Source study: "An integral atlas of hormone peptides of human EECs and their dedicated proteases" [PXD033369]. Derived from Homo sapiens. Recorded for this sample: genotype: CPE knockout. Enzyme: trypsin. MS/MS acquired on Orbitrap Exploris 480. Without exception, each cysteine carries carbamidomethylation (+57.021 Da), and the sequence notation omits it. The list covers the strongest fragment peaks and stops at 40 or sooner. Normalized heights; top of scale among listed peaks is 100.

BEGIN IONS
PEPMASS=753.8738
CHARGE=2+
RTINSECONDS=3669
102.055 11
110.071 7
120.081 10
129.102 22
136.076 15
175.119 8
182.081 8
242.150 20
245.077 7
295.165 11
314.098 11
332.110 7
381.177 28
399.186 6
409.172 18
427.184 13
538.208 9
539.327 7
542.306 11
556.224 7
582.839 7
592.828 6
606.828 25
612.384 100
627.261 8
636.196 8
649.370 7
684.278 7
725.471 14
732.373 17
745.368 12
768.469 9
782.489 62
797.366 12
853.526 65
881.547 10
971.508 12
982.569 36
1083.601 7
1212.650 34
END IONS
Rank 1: EDS[+79.9663]LEAGLPLQVR (medium)
Neutral mass: 1505.733 Da
Peak labels:
* 102.055 = a1
* 175.119 = y1
* 242.150 = int. LQ
* 245.077 = b2
* 314.098 = b3-H3PO4
* 427.184 = b4-H3PO4
* 539.327 = y10-H2O++
* 556.224 = b5-H3PO4
* 582.839 = y11-H3PO4++
* 612.384 = y5
* 627.261 = b6-H3PO4
* 636.196 = b5-H2O
* 684.278 = b7-H3PO4
* 725.471 = y6
* 782.489 = y7
* 797.366 = b8-H3PO4
* 853.526 = y8
* 982.569 = y9